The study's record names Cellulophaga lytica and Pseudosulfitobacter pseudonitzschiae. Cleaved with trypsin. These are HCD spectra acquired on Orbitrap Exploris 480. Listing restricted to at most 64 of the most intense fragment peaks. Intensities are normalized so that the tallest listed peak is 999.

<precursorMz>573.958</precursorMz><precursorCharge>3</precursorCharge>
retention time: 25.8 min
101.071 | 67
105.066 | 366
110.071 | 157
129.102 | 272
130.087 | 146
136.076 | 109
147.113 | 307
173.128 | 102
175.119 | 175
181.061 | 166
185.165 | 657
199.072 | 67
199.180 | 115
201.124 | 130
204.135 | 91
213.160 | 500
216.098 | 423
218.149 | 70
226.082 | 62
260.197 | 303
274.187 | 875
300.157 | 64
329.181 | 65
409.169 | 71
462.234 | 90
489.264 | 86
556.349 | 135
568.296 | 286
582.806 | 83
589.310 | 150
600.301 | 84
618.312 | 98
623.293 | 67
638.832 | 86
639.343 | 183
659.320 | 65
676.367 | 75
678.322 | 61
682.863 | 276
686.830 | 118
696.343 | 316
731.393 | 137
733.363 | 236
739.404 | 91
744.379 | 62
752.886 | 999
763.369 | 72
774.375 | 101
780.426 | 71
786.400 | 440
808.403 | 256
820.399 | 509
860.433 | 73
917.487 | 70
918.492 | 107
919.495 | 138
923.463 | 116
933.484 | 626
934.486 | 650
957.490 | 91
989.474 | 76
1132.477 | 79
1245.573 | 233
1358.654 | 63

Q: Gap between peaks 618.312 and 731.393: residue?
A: The observed gap, 113.081, agrees with the residue mass of leucine or isoleucine (L/I), 113.084.

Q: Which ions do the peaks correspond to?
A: y1 at 147.113 | y2 at 260.197 | y4 at 489.264 | y5 at 618.312 | y6 at 731.393 | y8 at 957.490 | y10^2 at 638.832 | y11^2 at 696.343 | y12^2 at 752.886 | b2 at 216.098 | b3 at 329.181 | b6 at 763.369 | b7 at 860.433 | b8 at 989.474 | y1-H2O at 129.102 | y1-NH3 at 130.087 | y12-NH3^2 at 744.379 | y13-NH3^2 at 808.403 | b2-NH3 at 199.072 | imm(Q) at 101.071 | imm(Y) at 136.076

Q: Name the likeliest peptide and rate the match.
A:
1) SQLDRYPELENDIK (99%)

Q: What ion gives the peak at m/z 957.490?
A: Peak m/z 957.490 -> y8: the last 8 residues (PELENDIK), charge 1+.

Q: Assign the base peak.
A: m/z 752.886 represents y12^2, namely the last 12 residues (LDRYPELENDIK), charge 2+.